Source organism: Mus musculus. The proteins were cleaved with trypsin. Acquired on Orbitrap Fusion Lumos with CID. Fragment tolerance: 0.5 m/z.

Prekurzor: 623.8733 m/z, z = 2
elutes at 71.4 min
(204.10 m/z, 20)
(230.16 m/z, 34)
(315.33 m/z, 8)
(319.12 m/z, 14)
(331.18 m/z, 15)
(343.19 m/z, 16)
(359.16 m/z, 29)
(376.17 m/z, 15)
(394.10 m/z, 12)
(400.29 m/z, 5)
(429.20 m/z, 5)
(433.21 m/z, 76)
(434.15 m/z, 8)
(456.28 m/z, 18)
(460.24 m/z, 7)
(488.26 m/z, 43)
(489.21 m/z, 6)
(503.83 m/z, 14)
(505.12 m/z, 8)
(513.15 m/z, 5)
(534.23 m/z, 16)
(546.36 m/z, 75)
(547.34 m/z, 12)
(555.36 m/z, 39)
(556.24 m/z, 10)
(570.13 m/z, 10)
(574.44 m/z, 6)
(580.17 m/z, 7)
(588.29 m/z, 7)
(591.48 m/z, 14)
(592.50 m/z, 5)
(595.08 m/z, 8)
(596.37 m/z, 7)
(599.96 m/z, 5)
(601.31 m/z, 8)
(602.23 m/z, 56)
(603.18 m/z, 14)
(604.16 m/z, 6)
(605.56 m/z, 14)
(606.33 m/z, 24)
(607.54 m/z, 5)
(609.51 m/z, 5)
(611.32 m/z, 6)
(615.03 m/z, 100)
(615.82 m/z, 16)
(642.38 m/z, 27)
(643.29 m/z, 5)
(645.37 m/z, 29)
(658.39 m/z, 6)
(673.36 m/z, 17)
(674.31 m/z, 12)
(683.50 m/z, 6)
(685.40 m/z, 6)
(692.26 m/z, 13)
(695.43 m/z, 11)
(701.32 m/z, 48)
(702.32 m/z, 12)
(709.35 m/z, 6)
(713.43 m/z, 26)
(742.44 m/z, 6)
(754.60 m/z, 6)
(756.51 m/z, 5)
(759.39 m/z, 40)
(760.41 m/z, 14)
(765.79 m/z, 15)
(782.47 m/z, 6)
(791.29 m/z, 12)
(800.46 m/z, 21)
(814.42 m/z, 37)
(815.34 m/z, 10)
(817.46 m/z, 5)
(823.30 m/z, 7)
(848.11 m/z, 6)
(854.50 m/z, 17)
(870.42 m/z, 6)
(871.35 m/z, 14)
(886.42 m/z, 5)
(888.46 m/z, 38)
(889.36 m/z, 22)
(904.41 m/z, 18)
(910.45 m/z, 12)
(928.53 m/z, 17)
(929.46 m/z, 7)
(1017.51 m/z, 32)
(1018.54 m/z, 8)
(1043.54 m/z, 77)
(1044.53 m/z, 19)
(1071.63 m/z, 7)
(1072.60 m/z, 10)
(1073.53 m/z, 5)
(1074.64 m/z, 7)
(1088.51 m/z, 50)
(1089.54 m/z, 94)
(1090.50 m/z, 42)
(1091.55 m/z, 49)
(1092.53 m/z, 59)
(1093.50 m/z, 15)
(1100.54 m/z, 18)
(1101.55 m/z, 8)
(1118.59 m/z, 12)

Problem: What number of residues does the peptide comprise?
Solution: It contains 7 residues.

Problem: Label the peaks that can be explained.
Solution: y1 = 376.17; y2 = 433.21; y3 = 546.36; y4 = 645.37; y5 = 759.39; y6 = 888.46; b1 = 359.16; b2 = 488.26; b3 = 602.23; b4 = 701.32; b5 = 814.42; b6 = 871.35; y5-NH3 = 742.44; y6-H2O = 870.42; a1 = 331.18; a2 = 460.24; a4 = 673.36; precursor-H2O(2+) = 615.03; y2 M+1 = 434.15; b2 M+1 = 489.21; y3 M+1 = 547.34; b3 M+1 = 603.18; b4 M+1 = 702.32; y5 M+1 = 760.41; b5 M+1 = 815.34; y6 M+1 = 889.36

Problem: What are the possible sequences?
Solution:
#1 [+229.1629]-EENVLGK[+229.1629] 99%

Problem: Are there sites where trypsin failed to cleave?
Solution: None.

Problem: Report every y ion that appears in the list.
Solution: y1, y2, y3, y4, y5 and y6.